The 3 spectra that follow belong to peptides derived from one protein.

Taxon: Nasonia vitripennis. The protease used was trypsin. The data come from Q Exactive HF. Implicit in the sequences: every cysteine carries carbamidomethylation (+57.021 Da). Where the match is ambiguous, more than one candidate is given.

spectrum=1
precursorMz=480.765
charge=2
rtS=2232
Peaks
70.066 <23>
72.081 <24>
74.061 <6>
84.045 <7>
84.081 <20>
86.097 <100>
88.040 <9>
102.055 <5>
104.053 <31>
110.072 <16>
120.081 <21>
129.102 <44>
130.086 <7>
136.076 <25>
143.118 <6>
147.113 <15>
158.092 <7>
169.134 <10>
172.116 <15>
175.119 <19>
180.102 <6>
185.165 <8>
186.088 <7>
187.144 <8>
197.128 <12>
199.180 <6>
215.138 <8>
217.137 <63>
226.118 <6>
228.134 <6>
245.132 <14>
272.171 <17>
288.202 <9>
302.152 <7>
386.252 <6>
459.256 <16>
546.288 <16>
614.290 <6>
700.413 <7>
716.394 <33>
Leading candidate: MLGISPQSK
Probability correct: 0.99
Identified fragments: 70.07 is imm P, 84.05 is imm Q-NH3, 84.08 is imm K-NH3, 86.10 is imm L/I, 104.05 is imm M, 129.10 is y1-H2O, 130.09 is y1-NH3, 147.11 is y1, 217.14 is a2, 226.12 is int(PQ), 245.13 is b2, 302.15 is b3, 459.26 is y4, 546.29 is y5, 716.39 is y7

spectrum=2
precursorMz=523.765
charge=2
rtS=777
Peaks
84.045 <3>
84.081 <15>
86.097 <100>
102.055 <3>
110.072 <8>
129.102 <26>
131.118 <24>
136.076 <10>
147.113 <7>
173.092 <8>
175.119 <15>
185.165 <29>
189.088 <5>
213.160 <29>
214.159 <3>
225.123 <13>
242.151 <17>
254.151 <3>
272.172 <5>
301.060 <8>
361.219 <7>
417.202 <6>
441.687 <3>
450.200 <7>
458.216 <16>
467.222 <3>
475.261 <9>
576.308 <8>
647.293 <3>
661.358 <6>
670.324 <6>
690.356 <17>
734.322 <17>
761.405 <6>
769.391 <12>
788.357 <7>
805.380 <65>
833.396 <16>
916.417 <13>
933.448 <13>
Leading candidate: IQDNTNSVR
Probability correct: 0.99
Identified fragments: 84.05 is imm Q-NH3, 86.10 is imm L/I, 175.12 is y1, 225.12 is b2-NH3, 242.15 is b2, 361.22 is y3, 458.22 is y8-H2O^2+, 467.22 is y8^2+, 475.26 is y4, 576.31 is y5, 690.36 is y6, 788.36 is y7-NH3, 805.38 is y7, 916.42 is y8-NH3, 933.45 is y8

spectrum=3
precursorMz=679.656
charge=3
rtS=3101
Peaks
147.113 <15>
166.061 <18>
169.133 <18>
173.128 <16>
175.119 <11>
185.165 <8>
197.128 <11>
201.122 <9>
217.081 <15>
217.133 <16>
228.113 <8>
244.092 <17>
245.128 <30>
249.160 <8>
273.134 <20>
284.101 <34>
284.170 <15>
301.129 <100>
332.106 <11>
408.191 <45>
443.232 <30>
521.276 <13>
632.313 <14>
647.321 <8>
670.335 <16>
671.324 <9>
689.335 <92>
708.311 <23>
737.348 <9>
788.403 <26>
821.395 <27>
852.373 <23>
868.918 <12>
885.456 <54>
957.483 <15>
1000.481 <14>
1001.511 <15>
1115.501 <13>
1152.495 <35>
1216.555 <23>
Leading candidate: YHPFYITDDPVGGYQHK
Probability correct: 0.99
Identified fragments: 147.11 is y1, 169.13 is int(PV-CO), 197.13 is int(PV), 217.08 is int(TD), 217.13 is int(PF-CO), 245.13 is int(PF), 284.17 is y2, 301.13 is b2, 332.11 is int(TDD), 408.19 is int(PFY), 443.23 is y8^2+, 521.28 is int(PFYI), 632.31 is y5, 689.34 is y6, 708.31 is b5, 737.35 is int(PFYITD), 788.40 is y7, 821.40 is b6, 868.92 is y15^2+, 885.46 is y8, 1000.48 is y9, 1115.50 is y10, 1152.50 is b9, 1216.56 is y11

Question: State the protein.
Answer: Protein Skeletor (A0A7M7QIP1).

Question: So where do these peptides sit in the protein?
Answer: MLGISPQSK (271-279), IQDNTNSVR (371-379), YHPFYITDDPVGGYQHK (586-602).

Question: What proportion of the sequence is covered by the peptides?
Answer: Coverage by residue: 35 of 738 (5%).